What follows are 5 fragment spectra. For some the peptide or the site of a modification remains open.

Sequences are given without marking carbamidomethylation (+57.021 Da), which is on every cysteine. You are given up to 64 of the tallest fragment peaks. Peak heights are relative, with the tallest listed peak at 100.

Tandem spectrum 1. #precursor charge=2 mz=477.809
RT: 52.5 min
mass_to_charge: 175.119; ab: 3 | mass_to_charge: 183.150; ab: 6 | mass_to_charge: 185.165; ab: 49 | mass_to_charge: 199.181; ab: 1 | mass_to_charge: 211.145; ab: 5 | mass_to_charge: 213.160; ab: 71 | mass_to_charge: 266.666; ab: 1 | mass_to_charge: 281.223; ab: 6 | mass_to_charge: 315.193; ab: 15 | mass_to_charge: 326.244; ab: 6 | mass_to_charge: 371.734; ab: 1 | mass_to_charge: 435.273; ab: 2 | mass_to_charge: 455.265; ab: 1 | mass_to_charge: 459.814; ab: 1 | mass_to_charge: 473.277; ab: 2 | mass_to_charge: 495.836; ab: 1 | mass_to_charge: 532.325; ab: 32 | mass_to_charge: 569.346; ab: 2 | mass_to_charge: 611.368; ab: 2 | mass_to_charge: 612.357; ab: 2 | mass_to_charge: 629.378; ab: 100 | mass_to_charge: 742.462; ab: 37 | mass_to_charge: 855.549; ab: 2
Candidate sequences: {"VLLPPFLR": "99%"}
Explained intensity: 95%
Fragment matches:
y1 175.119
y3 435.273
y4 532.325
y4++ 266.666
y5 629.378
y5++ 315.193
y6 742.462
y6++ 371.734
y7 855.549
b2 213.160
b3 326.244
y5-NH3 612.357
a2 185.165
internal LP-CO 183.150
internal LP 211.145
internal LPPF 455.265

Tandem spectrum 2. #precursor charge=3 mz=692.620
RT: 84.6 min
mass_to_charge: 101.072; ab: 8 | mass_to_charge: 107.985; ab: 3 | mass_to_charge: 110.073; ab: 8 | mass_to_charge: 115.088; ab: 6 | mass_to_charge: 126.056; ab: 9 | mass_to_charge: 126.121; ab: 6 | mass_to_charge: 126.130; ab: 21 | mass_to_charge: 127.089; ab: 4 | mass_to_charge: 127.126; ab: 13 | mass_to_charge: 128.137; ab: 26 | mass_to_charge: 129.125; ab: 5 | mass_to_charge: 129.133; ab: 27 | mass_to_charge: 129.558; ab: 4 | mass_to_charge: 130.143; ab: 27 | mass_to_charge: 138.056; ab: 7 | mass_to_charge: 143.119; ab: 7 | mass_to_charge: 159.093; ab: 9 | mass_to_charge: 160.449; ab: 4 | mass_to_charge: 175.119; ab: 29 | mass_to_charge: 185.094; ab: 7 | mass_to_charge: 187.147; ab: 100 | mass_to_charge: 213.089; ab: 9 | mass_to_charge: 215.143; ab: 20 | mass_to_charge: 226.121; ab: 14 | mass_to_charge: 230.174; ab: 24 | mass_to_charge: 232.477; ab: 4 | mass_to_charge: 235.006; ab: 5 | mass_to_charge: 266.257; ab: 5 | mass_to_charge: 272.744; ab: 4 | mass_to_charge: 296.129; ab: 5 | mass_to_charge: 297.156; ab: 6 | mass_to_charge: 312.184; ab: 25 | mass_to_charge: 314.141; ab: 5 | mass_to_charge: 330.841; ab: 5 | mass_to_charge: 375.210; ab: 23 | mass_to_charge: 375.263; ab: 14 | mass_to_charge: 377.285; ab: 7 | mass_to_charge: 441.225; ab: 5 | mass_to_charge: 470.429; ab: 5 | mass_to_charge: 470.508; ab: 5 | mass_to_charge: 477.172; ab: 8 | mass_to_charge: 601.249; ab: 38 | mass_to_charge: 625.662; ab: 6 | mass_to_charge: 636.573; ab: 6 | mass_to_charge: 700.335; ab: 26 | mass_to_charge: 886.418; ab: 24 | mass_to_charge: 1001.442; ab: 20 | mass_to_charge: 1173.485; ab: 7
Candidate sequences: {"TINPDTTCGN[Deamidated]DWVCEHR": "80%", "TIN[Deamidated]PDTTCGNDWVCEHR": "5%"}
These differ only in where the modification sits.
Fragment matches (first sequence):
y1 175.119
y2 312.184
y3 441.225
y4 601.249
y5 700.335
y6 886.418
y7 1001.442
y9 1173.485
b2 215.143
a2 187.147
internal PD-CO 185.094
internal PD 213.089
internal PDT-H2O 296.129
internal PDT 314.141
immonium H 110.073
immonium W 159.093

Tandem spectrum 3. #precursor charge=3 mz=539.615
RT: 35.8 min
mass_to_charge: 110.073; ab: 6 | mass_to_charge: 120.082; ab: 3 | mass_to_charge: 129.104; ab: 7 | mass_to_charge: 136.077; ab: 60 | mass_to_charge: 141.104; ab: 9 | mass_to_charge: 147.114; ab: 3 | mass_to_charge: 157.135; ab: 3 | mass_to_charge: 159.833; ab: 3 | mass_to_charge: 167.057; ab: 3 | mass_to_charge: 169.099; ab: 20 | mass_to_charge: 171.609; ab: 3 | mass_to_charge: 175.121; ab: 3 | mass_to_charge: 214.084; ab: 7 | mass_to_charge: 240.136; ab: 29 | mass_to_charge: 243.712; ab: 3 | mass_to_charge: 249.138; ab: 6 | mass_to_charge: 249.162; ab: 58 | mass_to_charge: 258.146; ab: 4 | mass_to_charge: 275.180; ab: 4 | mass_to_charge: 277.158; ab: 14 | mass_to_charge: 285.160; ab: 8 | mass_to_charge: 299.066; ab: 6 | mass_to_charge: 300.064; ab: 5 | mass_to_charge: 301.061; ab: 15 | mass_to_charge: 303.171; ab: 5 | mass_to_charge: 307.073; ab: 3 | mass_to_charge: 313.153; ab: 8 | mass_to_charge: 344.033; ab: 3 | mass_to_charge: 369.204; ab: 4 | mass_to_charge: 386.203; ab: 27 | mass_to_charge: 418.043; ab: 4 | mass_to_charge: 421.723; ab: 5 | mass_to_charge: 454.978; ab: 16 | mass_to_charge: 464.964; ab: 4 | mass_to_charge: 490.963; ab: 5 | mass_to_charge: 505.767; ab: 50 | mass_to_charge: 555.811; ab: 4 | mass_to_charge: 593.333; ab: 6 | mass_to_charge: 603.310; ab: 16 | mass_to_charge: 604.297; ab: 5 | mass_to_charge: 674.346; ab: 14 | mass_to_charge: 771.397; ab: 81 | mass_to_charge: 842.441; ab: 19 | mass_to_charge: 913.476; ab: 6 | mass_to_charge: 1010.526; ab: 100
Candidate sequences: {"LYGSSVPAAPAAYHGR": "99%"}
Explained intensity: 78%
Fragment matches:
y1 175.121
y3 369.204
y5 603.310
y6 674.346
y7 771.397
y7++ 386.203
y8 842.441
y8++ 421.723
y9 913.476
y10 1010.526
y10++ 505.767
b2 277.158
a2 249.162
internal PA-CO 141.104
internal PA 169.099
internal PAA 240.136
immonium H 110.073
immonium Y 136.077

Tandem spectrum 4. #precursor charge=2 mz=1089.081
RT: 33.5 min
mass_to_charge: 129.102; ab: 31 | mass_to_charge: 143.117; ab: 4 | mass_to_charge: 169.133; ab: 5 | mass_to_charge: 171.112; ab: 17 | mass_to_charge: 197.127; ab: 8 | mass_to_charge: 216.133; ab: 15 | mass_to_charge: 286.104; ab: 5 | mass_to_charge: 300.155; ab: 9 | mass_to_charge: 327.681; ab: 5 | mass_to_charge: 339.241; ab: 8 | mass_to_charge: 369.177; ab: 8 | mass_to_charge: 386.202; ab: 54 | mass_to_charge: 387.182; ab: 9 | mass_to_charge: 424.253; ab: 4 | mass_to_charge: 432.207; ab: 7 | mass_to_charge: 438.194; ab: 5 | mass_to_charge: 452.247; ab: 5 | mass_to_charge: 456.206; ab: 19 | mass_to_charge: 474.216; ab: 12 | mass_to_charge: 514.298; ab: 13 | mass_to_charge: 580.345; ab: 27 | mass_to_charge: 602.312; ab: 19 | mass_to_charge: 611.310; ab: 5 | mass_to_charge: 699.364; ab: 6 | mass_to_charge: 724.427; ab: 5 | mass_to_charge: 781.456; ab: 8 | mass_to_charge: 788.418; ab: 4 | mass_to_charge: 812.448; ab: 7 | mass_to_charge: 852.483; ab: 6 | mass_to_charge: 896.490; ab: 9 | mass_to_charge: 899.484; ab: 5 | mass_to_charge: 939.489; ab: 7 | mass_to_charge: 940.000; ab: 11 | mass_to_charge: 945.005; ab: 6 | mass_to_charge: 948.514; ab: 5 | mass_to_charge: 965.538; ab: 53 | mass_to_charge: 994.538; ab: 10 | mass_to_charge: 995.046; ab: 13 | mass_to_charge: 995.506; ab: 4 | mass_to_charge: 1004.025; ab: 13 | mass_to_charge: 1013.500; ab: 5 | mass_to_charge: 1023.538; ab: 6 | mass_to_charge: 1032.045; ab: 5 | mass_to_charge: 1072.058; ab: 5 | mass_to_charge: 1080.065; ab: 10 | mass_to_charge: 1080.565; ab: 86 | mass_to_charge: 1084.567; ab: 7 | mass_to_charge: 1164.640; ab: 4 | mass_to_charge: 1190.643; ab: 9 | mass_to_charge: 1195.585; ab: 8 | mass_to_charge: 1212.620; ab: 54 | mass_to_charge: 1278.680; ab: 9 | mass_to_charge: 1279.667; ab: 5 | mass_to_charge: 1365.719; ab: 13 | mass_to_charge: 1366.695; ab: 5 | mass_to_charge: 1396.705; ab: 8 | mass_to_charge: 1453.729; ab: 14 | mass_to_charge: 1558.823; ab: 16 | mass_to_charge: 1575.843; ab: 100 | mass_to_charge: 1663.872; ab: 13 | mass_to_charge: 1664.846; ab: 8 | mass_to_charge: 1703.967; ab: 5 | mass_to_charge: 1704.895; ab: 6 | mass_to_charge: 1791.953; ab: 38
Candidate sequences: {"AVESSKPLSNAQPSGPLKPVGN": "99%"}
Explained intensity: 87%
Fragment matches:
y4 386.202
y5 514.298
y7 724.427
y8 781.456
y10 965.538
y12 1164.640
y13 1278.680
y14 1365.719
y16 1575.843
y16++ 788.418
y17 1703.967
y17++ 852.483
y19++ 939.489
y20++ 1004.025
b2 171.112
b3 300.155
b4 387.182
b5 474.216
b6 602.312
b7 699.364
b8 812.448
b9 899.484
b11 1084.567
b12 1212.620
b14 1396.705
b15 1453.729
b17 1663.872
b18 1791.953
b18++ 896.490
b19++ 945.005
b20++ 994.538
y10-NH3 948.514
y16-NH3 1558.823
b4-H2O 369.177
b5-H2O 456.206
b10-H2O 995.506
b12-NH3 1195.585
a2 143.117
precursor-H2O++ 1080.065
precursor-NH3++ 1080.565
internal PV-CO 169.133
internal PV 197.127
internal SK 216.133
internal KPL 339.241
internal ESSK 432.207
internal PSGPL 452.247
internal PSGPLK 580.345
internal PLSNAQ 611.310
b20++ isotope 995.046

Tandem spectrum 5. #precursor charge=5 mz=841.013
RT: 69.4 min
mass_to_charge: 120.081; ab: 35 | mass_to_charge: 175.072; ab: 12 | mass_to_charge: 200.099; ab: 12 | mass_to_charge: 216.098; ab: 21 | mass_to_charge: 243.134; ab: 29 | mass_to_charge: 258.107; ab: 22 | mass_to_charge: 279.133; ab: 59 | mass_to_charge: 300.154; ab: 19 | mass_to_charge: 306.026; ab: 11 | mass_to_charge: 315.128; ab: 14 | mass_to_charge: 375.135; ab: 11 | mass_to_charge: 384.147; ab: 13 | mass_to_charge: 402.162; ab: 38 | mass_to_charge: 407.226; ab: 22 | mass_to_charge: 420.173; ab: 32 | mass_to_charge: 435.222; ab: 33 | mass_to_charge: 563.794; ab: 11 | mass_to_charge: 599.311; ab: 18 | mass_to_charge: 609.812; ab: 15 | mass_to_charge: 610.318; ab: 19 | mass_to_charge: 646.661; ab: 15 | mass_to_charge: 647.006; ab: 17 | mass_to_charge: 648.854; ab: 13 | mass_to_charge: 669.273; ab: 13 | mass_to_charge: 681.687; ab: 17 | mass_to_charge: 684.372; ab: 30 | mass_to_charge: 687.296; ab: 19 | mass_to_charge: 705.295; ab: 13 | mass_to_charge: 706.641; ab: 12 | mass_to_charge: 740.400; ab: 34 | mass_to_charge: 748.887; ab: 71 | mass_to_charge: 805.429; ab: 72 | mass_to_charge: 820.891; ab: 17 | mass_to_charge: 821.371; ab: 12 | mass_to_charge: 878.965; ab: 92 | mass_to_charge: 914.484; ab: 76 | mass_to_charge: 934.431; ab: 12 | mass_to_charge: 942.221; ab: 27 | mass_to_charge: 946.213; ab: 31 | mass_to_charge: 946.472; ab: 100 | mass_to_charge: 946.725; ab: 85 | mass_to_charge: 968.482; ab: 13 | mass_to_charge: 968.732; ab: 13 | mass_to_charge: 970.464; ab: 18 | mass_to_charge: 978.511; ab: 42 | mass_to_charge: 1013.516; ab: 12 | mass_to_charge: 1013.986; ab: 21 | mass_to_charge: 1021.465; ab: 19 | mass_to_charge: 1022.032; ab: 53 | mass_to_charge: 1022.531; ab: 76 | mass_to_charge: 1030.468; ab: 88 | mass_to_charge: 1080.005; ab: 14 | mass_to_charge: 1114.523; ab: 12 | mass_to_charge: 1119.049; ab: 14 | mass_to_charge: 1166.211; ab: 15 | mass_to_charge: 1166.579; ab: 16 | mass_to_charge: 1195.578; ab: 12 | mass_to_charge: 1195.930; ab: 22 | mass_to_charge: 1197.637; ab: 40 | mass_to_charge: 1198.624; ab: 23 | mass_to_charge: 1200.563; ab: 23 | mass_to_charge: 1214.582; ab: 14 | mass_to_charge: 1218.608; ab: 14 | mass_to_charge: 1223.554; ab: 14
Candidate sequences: {"SSTGSPTSPLNAEKLESEEDVSQAFLEAVAEEKPHVKPY": "90%"}
Explained intensity: 63%
Fragment matches:
y2 279.133
y3 407.226
y6 740.400
y9++ 563.794
y10 1197.637
y10++ 599.311
y11++ 648.854
y12++ 684.372
y13++ 748.887
y14++ 805.429
y15++ 878.965
y16++ 914.484
y17++ 978.511
y18++ 1022.032
y18+++ 681.687
b2 175.072
b5 420.173
b8 705.295
b20++ 1030.468
b21++ 1080.005
y18-NH3++ 1013.516
b3-H2O 258.107
b4-H2O 315.128
b5-H2O 402.162
b8-H2O 687.296
b20-H2O++ 1021.465
b22-H2O++ 1114.523
internal SQ 216.098
internal LE 243.134
internal EAV 300.154
internal PTSPLN 610.318
immonium F 120.081
y18++ isotope 1022.531

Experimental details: Material from Homo sapiens was analysed. The fragmentation method was HCD.